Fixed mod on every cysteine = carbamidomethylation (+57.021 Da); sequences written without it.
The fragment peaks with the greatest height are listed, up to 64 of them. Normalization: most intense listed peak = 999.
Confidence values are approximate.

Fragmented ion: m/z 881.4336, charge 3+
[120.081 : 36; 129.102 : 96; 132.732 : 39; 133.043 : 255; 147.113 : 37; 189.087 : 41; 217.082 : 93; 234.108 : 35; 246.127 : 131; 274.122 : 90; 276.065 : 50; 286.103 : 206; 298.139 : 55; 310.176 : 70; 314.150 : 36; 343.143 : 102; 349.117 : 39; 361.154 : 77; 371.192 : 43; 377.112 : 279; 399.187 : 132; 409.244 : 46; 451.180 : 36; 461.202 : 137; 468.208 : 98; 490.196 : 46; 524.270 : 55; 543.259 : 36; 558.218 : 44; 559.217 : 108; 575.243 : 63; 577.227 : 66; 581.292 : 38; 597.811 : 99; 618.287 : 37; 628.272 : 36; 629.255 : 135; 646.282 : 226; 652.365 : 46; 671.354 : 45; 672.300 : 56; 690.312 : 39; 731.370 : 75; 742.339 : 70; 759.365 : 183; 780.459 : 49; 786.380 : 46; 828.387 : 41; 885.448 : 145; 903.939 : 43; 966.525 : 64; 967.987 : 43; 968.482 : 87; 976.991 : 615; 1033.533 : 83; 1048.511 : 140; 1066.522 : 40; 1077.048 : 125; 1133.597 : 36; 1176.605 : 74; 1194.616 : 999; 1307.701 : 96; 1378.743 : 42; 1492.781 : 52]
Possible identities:
1. TDCLSLPSFENAIPMGEKKDVYK, 0.99
Monoisotopic mass: 2641.2768 Da | Protein match: Complement factor H (CFH, P08603) | Protein positions: 987-1009 | Neutral mass: 2641.279 Da | Order taken from the database: T1-D2, P7-E10, P14-M15, G16-E17
Ions assigned:
[120.081 : 36 [F immonium]; 129.102 : 96 [y1-18]; 132.732 : 39 [?]; 133.043 : 255 [C(cam) immonium]; 147.113 : 37 [y1]; 189.087 : 41 [a2]; 217.082 : 93 [b2]; 234.108 : 35 [?]; 246.127 : 131 [internal CL-28]; 274.122 : 90 [internal CL]; 276.065 : 50 [internal DC]; 286.103 : 206 [?]; 298.139 : 55 [?]; 310.176 : 70 [y2]; 314.150 : 36 [?]; 343.143 : 102 [internal CLS-18]; 349.117 : 39 [a3]; 361.154 : 77 [internal CLS]; 371.192 : 43 [?]; 377.112 : 279 [b3]; 399.187 : 132 [?]; 409.244 : 46 [y3]; 451.180 : 36 [?]; 461.202 : 137 [internal PSFE]; 468.208 : 98 [?]; 490.196 : 46 [b4]; 524.270 : 55 [y4]; 543.259 : 36 [internal PMGEK]; 558.218 : 44 [?]; 559.217 : 108 [b5-18]; 575.243 : 63 [internal PSFEN]; 577.227 : 66 [b5]; 581.292 : 38 [?]; 597.811 : 99 [y10(2+)]; 618.287 : 37 [?]; 628.272 : 36 [?]; 629.255 : 135 [?]; 646.282 : 226 [internal PSFENA]; 652.365 : 46 [y5]; 671.354 : 45 [internal PMGEKK]; 672.300 : 56 [b6-18]; 690.312 : 39 [b6]; 731.370 : 75 [?]; 742.339 : 70 [?]; 759.365 : 183 [?]; 780.459 : 49 [y6]; 786.380 : 46 [?]; 828.387 : 41 [?]; 885.448 : 145 [?]; 903.939 : 43 [?]; 966.525 : 64 [y8]; 967.987 : 43 [y17-18(2+)]; 968.482 : 87 [y17-17(2+)]; 976.991 : 615 [y17(2+)]; 1033.533 : 83 [y18(2+)]; 1048.511 : 140 [?]; 1066.522 : 40 [?]; 1077.048 : 125 [y19(2+)]; 1133.597 : 36 [y20(2+)]; 1176.605 : 74 [y10-18]; 1194.616 : 999 [y10]; 1307.701 : 96 [y11]; 1378.743 : 42 [y12]; 1492.781 : 52 [y13]]

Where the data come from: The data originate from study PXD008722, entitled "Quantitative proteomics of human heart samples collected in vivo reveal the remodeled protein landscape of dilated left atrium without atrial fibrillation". Sample: Homo sapiens. The sample: material: right atrium biopsy; clinical group: mitral valve regurgitation; fraction: 2. The digesting enzyme was trypsin. Fragment spectra were generated by HCD and measured on Q Exactive.